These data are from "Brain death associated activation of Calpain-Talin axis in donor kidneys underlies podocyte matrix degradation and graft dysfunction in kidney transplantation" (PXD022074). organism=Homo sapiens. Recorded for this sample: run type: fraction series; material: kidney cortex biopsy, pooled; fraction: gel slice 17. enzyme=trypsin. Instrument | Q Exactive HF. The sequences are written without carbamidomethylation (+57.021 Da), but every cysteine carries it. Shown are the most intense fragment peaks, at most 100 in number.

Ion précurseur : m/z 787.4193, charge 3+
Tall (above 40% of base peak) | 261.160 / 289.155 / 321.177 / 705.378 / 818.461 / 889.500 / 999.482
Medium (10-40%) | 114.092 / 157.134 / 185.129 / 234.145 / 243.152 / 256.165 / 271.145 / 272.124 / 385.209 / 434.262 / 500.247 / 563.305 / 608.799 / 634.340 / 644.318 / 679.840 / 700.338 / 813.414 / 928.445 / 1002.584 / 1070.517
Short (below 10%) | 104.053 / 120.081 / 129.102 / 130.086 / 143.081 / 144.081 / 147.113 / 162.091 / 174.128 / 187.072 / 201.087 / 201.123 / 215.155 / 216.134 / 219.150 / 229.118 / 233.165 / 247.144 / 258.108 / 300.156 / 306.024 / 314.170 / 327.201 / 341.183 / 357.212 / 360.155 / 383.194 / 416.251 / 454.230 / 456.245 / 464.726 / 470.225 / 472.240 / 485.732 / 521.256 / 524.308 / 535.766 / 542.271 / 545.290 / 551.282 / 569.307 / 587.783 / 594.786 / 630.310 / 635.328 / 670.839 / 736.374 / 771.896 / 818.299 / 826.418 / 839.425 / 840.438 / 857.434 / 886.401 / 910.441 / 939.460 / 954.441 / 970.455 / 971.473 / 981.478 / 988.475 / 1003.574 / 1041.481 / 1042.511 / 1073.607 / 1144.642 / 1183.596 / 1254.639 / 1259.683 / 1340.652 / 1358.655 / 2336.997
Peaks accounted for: imm. M 104.053, a1 114.092, imm. F 120.081, y1-H2O 129.102, y1-NH3 130.086, int(AA) 143.081, y1 147.113, int(AL-CO) 157.134, int(AL) 185.129, int(DA) 187.072, int(AE) 201.087, int(IS) 201.123, y2-H2O 216.134, int(EV) 229.118, y2 234.145, int(AAL) 256.165, int(DAA) 258.108, a2 261.160, b2-H2O 271.145, int(AAE) 272.124, b2 289.155, int(LDA) 300.156, int(AEI) 314.170, y3 321.177, int(AALA) 327.201, int(PDK) 341.183, int(KEV) 357.212, int(FPD) 360.155, int(LAAE) 385.209, y4-H2O 416.251, y4 434.262, int(PDKE) 470.225, int(DKEV) 472.240, y5-H2O 545.290, b9++ 551.282, y5 563.305, b10++ 608.799, y6 634.340, b11++ 644.318, b12++ 679.840, int(PDKEVM) 700.338, y7 705.378, b13++ 736.374, b14++ 771.896, y8 818.461, b7-H2O 839.425, b7 857.434, y9 889.500, b8 988.475, y10 1002.584, y13 1259.683, b12-H2O 1340.652, b12 1358.655
Putative peptide: [Acetyl]-VFPDKEVMLDAALALAAEISSK
Match probability: 55%